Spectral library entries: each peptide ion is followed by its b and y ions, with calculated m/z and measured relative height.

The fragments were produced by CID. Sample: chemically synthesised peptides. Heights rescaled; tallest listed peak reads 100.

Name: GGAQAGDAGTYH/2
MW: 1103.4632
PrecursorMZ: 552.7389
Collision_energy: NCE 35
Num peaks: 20
156.077 3 y1
186.087 6 b3
314.146 19 b4
319.140 7 y2
385.183 40 b5
420.188 15 y3
442.204 6 b6
460.199 28 y9^2
477.209 28 y4
495.717 14 y10^2
524.228 5 y11^2
548.246 3 y5
628.269 9 b8
663.273 16 y6
685.290 10 b9
720.295 100 y7
786.338 5 b10
791.332 60 y8
919.390 3 y9
949.401 7 b11

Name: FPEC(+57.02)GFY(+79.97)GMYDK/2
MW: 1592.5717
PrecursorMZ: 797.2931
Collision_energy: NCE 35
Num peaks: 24
245.128 5 b2
262.140 7 y2
374.171 7 b3
425.203 15 y3
530.696 4 y8^2
534.202 5 b4
556.244 18 y4
591.223 2 b5
610.711 5 y9^2
613.265 22 y5
675.233 7 y10^2
723.759 100 y11^2
738.292 6 b6
856.295 23 y6
981.321 7 b7
1003.363 9 y7
1038.343 2 b8
1060.385 34 y8
1169.383 7 b9
1220.415 9 y9
1332.447 13 b10
1349.458 5 y10
1446.511 1 y11
1447.474 13 b11

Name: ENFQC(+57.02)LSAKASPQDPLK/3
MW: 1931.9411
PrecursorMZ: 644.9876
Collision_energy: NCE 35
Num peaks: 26
244.093 3 b2
349.198 9 y6^2
357.250 12 y3
391.161 2 b3
392.714 5 y7^2
428.232 2 y8^2
472.277 2 y4
492.280 9 y9^2
519.220 2 b4
527.798 14 y10^2
571.314 41 y11^2
575.271 3 b10^2
600.335 6 y5
618.788 6 b11^2
627.856 54 y12^2
667.314 2 b12^2
679.250 1 b5
697.388 95 y6
707.872 100 y13^2
771.901 39 y14^2
784.420 22 y7
788.857 3 b14^2
837.383 1 b15^2
845.435 41 y15^2
855.457 11 y8
902.457 1 y16^2

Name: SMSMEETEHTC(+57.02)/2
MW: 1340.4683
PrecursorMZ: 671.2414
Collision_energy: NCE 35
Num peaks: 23
219.080 15 b2
280.096 19 y2
306.112 18 b3
417.155 35 y3
437.152 8 b4
453.169 5 y7^2
518.689 6 y8^2
531.697 7 b9^2
546.198 37 y4
562.205 56 y9^2
566.195 23 b5
582.221 8 b10^2
627.725 17 y10^2
647.245 68 y5
695.237 18 b6
776.288 62 y6
796.285 16 b7
905.331 62 y7
925.328 3 b8
1036.371 27 y8
1062.387 38 b9
1123.403 100 y9
1163.434 41 b10

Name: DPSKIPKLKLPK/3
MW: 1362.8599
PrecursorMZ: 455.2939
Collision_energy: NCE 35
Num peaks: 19
213.087 25 b2
244.166 12 y2
300.119 37 b3
357.250 12 y3
383.727 25 b7^2
412.292 62 y7^2
428.214 37 b4
440.269 37 b8^2
468.834 25 y8^2
485.345 25 y4
504.316 12 b9^2
532.881 50 y9^2
541.298 25 b5
560.858 87 b10^2
576.397 100 y10^2
598.429 37 y5
609.384 50 b11^2
624.924 25 y11^2
823.576 12 y7

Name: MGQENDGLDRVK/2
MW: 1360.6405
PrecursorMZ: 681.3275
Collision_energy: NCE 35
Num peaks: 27
246.181 6 y2
317.128 15 b3
344.211 4 y6^2
401.725 4 y7^2
402.282 67 y3
446.170 22 b4
458.746 5 y8^2
517.309 22 y4
523.267 7 y9^2
558.741 13 b10^2
560.213 17 b5
587.297 13 y10^2
608.275 13 b11^2
615.807 45 y11^2
630.393 12 y5
675.240 8 b6
687.415 100 y6
732.262 2 b7
802.442 33 y7
845.346 5 b8
916.485 68 y8
960.373 34 b9
1045.527 29 y9
1116.474 17 b10
1173.586 2 y10
1215.542 37 b11
1230.607 4 y11

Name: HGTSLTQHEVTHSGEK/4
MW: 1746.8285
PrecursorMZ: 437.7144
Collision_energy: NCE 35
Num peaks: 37
147.113 8 y1
195.088 8 b2
276.155 6 y2
279.138 8 y5^2
299.153 11 b6^2
329.661 4 y6^2
333.177 6 y3
341.833 13 y9^3
379.196 13 y7^2
383.167 11 b4
384.520 4 y10^3
418.202 17 y11^3
420.209 47 y4
431.712 6 b8^2
443.717 6 y8^2
472.560 11 b13^3
484.907 8 y13^3
491.567 4 b14^3
496.251 40 b5
512.246 60 y9^2
518.590 8 y14^3
534.582 100 b15^3
537.597 11 y15^3
545.767 8 b10^2
557.268 8 y5
576.276 6 y10^2
596.291 17 b11^2
597.299 8 b6
626.799 19 y11^2
658.315 6 y6
664.821 2 b12^2
683.341 8 y12^2
708.337 2 b13^2
725.358 9 b7
726.857 9 y13^2
757.384 4 y7
886.427 2 y8

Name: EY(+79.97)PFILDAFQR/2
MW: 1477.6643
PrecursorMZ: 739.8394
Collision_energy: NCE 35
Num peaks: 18
303.178 8 y2
373.080 16 b2
450.246 21 y3
521.283 35 y4
553.803 43 y9^2
617.201 5 b4
636.310 84 y5
675.318 4 y10^2
730.285 42 b5
749.394 100 y6
843.369 10 b6
862.478 18 y7
958.396 7 b7
1009.547 2 y8
1029.433 3 b8
1106.599 60 y9
1176.501 2 b9
1304.560 2 b10

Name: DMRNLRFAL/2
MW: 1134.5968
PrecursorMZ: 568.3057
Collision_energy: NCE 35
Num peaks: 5
393.706 2 b6^2
445.272 2 y7^2
502.758 8 b8^2
510.792 100 y8^2
733.436 2 y6

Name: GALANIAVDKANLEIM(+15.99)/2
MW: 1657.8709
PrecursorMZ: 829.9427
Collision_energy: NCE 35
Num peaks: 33
279.137 28 y2
313.187 2 b4
408.180 14 y3
427.230 3 b5
512.793 3 b11^2
521.264 19 y4
524.771 7 y9^2
540.314 16 b6
569.814 3 b12^2
611.351 7 b7
616.831 2 y11^2
626.356 13 b13^2
635.307 14 y5
673.853 5 y12^2
690.878 49 b14^2
706.344 16 y6
709.371 4 y13^2
710.420 30 b8
747.420 100 b15^2
765.913 20 y14^2
801.432 15 y15^2
949.466 51 y8
953.541 16 b10
1024.579 29 b11
1048.534 40 y9
1119.571 74 y10
1138.621 34 b12
1232.656 8 y11
1251.706 83 b13
1346.698 9 y12
1380.748 71 b14
1417.736 1 y13
1493.832 23 b15

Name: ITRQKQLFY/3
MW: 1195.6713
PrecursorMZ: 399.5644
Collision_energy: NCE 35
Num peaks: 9
182.081 17 y1
329.150 3 y2
371.240 1 b3
378.230 5 b6^2
434.772 7 b7^2
491.777 4 y7^2
499.299 4 b4
508.306 100 b8^2
542.301 9 y8^2

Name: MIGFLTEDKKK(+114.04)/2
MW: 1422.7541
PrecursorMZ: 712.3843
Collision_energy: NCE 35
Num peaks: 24
245.132 7 b2
261.156 15 y1
302.153 11 b3
389.251 15 y2
431.735 7 y6^2
449.222 10 b4
488.277 30 y7^2
517.346 44 y3
518.263 8 b9^2
562.306 24 b5
582.310 3 b10^2
590.322 100 y9^2
632.373 20 y4
646.864 30 y10^2
663.353 6 b6
761.415 20 y5
792.396 4 b7
862.463 69 y6
907.423 13 b8
975.547 43 y7
1035.518 4 b9
1122.615 4 y8
1163.613 18 b10
1179.637 26 y9